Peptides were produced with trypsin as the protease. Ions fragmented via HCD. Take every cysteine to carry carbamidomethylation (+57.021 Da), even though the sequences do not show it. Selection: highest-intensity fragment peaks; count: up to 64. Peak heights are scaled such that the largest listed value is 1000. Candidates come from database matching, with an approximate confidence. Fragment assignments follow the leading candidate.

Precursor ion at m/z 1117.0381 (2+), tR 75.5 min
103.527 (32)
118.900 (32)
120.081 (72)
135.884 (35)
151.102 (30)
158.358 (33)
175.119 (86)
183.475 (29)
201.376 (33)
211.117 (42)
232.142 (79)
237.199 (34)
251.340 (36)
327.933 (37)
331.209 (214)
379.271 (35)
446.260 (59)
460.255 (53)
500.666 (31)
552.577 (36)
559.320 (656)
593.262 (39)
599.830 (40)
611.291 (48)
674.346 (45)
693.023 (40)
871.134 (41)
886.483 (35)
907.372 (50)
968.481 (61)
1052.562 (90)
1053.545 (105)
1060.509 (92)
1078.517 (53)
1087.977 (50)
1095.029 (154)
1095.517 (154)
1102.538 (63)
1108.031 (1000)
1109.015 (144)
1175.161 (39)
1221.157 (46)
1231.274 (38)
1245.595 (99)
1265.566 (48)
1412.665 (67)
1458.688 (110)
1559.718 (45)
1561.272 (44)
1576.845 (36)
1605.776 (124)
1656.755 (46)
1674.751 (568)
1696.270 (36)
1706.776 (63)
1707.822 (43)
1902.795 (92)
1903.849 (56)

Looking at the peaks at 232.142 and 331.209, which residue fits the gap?
Observed difference: 99.067. Matching residue: valine (V). Residue mass: 99.068.

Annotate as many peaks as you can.
175.119 (y1 +R), 232.142 (y2 +G), 331.209 (y3 +V), 460.255 (y4 +E), 559.320 (y5 +V), 674.346 (y6 +D), 968.481 (y8 +FF), 1245.595 (y10 +NY), 1458.688 (y13 +GGV), 1605.776 (y14 +F), 1060.509 (y18^2), 1102.538 (b10), 1412.665 (b12 +YF), 1559.718 (b13 +F), 1674.751 (b14 +D), 1656.755 (b14-H2O), 1108.031 (precursor-H2O^2), 120.081 (imm(F))

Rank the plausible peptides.
* [+42.0106]-AREQTFGGVNYFFDVEVGR, 99%

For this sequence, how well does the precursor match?
The expected m/z is 1117.0373, making the error +0.7 ppm.

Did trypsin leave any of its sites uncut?
Missed cleavages: 1; C-terminal to R2.